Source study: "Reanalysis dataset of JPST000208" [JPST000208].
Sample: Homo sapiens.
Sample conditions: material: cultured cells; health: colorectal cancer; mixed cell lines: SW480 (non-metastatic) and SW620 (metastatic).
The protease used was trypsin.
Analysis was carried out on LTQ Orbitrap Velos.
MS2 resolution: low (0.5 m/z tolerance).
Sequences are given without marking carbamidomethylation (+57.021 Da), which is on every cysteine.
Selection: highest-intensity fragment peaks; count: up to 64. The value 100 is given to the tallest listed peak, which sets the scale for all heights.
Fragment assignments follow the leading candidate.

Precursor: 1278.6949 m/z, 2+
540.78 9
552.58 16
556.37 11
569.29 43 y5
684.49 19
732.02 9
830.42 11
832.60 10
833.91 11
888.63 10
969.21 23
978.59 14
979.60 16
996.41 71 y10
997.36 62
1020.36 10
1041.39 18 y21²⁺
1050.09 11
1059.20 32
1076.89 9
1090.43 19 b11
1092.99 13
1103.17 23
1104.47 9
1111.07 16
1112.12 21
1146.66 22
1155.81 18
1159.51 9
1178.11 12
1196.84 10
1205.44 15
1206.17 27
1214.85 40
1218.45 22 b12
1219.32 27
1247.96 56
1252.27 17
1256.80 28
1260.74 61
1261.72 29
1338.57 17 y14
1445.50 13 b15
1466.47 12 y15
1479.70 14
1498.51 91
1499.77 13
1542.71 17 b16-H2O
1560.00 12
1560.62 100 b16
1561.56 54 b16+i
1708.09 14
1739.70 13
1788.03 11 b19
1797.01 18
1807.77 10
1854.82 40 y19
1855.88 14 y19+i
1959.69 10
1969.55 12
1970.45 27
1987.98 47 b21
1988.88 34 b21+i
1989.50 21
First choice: TTTGNKVFGALKGAVDGGLSIPHSTK (0.90)
PTMs: none; Molecular formula: C112H186N32O36; Calculated monoisotopic mass: 2555.3708 Da; Taxon: Homo sapiens; Measured neutral mass: 2555.375 Da